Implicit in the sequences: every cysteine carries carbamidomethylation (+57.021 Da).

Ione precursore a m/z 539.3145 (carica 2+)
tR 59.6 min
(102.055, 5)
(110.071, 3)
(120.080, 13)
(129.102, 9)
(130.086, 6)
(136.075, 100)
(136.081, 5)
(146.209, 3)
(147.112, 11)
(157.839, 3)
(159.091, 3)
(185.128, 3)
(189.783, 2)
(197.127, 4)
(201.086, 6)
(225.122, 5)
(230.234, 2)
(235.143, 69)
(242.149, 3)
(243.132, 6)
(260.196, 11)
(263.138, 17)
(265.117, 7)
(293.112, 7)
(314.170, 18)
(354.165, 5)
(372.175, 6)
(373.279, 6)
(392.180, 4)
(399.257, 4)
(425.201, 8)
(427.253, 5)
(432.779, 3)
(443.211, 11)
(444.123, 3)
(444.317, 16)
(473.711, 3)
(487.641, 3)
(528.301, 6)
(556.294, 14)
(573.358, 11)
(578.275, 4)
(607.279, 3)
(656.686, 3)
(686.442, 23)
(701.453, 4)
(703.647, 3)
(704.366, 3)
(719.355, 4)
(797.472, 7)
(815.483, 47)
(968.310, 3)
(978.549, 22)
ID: VYELEALLK
Probability: 99%
Matched intensity: 80%
Bond coverage: 8 of 8
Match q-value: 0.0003
Protein match: Major antigen-like (LOC116302483, A0A6P8IMP2)
Location: 1232-1240
Measured neutral mass: 1076.614 Da
Marked peaks: imm E at 102.055, y1-H2O at 129.102, y1-NH3 at 130.086, imm Y at 136.075, y1 at 147.112, int AL at 185.128, int EA at 201.086, int EL-H2O at 225.122, a2 at 235.143, int EL at 243.132, y2 at 260.196, b2 at 263.138, int YE-CO at 265.117, int YE at 293.112, int LEA at 314.170, int ELE-H2O at 354.165, int ELE at 372.175, y3 at 373.279, b3 at 392.180, int LEAL at 427.253, int ELEA at 443.211, y4 at 444.317, y5 at 573.358, y6 at 686.442, y7-H2O at 797.472, y7 at 815.483, y8 at 978.549

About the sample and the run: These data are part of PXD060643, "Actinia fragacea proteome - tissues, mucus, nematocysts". The material is from Actinia fragacea. Sample conditions: extract: SDT buffer protein extract, trypsin digest. Protein digestion was performed with trypsin. Data were collected on Q Exactive HF.